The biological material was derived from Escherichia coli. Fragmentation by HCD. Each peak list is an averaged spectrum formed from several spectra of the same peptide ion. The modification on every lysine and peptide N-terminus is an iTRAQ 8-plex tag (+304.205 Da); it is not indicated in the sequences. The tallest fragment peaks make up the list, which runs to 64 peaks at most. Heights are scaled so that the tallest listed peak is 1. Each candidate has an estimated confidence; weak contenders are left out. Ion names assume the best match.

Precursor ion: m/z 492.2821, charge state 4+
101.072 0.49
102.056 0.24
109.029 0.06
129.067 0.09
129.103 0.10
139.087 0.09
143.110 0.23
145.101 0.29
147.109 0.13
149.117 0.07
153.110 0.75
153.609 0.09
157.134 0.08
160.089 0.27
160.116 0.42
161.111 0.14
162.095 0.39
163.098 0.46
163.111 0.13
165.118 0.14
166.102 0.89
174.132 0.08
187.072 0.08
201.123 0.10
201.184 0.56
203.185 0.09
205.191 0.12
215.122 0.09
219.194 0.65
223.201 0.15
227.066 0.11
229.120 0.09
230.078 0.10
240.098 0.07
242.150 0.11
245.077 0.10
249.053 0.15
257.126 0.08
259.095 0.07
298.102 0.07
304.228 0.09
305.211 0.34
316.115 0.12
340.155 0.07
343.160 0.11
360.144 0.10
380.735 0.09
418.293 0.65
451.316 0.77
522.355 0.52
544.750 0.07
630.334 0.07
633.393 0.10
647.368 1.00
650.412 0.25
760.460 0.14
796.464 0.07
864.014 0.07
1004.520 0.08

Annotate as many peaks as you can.
m/z 451.316: y1+ +K
m/z 522.355: y2+ +A
m/z 650.412: y3+ +Q
m/z 418.293: b1+ +L
m/z 647.368: b3+ +ND
m/z 760.460: b4+ +L
m/z 1004.520: b6+ +ED
m/z 633.393: y3-NH3+
m/z 630.334: b3-NH3+
m/z 298.102: int. EDA-H2O
m/z 316.115: int. EDA
m/z 343.160: int. NDL
m/z 101.072: Q immonium
m/z 102.056: E immonium
m/z 305.211: tag ion

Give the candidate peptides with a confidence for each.
1) LNDLEDALQQAK	secure

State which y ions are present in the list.
y1, y2 and y3.

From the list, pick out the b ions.
b1, b3, b4 and b6.

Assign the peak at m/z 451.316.
m/z 451.316 corresponds to y1+, i.e. the last residue (K), charge 1+.